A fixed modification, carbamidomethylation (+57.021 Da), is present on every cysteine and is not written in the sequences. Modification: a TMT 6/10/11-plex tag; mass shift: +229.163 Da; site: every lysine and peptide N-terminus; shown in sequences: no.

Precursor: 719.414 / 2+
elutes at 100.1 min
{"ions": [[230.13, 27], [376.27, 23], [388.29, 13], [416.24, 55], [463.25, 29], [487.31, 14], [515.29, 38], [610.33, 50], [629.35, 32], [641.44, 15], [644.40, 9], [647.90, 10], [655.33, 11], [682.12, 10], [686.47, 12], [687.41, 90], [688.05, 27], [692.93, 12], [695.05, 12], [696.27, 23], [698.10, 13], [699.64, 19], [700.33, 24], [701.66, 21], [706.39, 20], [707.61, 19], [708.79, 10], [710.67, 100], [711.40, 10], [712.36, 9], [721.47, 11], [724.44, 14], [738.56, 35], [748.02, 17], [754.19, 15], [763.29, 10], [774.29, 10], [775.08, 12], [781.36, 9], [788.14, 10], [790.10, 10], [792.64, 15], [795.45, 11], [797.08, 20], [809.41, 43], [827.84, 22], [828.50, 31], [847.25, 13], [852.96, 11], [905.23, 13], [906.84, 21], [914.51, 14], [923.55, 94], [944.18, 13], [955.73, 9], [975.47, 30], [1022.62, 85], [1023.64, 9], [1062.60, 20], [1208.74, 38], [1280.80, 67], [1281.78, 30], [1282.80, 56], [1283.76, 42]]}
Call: WVNAQFSK
Confidence: confident, 99%
Other possibilities: none in contention
Modified residues: only the fixed ones
Formula: C62[13C]8H106N14[15N]2O16
Calculated mass: 1436.8182 Da
Protein match: Dystrophin (DMD, P11532)
Protein's organism: Homo sapiens
Precursor neutral mass: 1436.813 Da
Order taken from the database: none
Annotated peaks: y1 376.27 | y2 463.25 | y3 610.33 | y4 738.56 | y5 809.41 | y6 923.55 | y7 1022.62 | b1 416.24 | b2 515.29 | b3 629.35 | b4 700.33 | b5 828.50 | b6 975.47 | b7 1062.60 | a1 388.29 | a2 487.31 | precursor-H2O++ 710.67 | y7 13C 1023.64

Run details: Biological source: Homo sapiens. Proteolysis was carried out with trypsin. Instrument = Orbitrap Fusion; fragmentation = CID. Fragment m/z values are accurate only to about 0.5.